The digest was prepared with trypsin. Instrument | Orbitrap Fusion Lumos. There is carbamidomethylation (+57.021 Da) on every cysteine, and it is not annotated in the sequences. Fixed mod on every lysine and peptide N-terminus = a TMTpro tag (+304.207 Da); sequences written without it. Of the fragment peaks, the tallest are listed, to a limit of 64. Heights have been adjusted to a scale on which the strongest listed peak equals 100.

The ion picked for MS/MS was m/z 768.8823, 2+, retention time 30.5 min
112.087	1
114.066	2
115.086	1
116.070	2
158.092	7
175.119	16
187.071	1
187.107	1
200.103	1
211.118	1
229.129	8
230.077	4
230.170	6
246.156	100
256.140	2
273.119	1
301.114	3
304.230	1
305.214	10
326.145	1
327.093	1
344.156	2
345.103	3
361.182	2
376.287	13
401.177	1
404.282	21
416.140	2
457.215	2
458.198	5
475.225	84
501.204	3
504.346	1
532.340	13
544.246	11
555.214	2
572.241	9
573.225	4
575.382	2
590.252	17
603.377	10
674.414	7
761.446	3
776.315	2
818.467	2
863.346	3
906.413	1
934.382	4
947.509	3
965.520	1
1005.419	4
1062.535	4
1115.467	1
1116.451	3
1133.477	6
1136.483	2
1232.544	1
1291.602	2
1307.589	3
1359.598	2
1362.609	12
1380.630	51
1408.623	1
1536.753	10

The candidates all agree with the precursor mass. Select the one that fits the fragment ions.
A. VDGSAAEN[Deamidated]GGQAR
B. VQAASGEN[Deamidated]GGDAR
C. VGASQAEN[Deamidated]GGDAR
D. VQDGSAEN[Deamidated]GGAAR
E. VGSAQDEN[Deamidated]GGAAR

Choice B (VQAASGEN[Deamidated]GGDAR).

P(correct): 99%
Fragment annotation: {"112.087": "immonium R-NH3", "158.092": "y1-NH3", "175.119": "y1", "187.071": "int. GE", "200.103": "int. QA", "229.129": "y2-NH3", "230.077": "int. N[Deamidated]GG", "246.156": "y2", "301.114": "int. GGDA", "305.214": "whole tag", "344.156": "y3-NH3", "345.103": "int. N[Deamidated]GGD", "361.182": "y3", "376.287": "a1", "401.177": "y4-NH3", "404.282": "b1", "457.215": "y5-H2O", "458.198": "y5-NH3", "475.225": "y5", "504.346": "a2", "532.340": "b2", "572.241": "y6-H2O", "573.225": "y6-NH3", "575.382": "a3", "590.252": "y6", "603.377": "b3", "674.414": "b4", "761.446": "b5", "776.315": "y8", "818.467": "b6", "863.346": "y9", "934.382": "y10", "947.509": "b7", "1005.419": "y11", "1062.535": "b8", "1115.467": "y12-H2O", "1116.451": "y12-NH3", "1133.477": "y12", "1291.602": "b11", "1536.753": "parent"}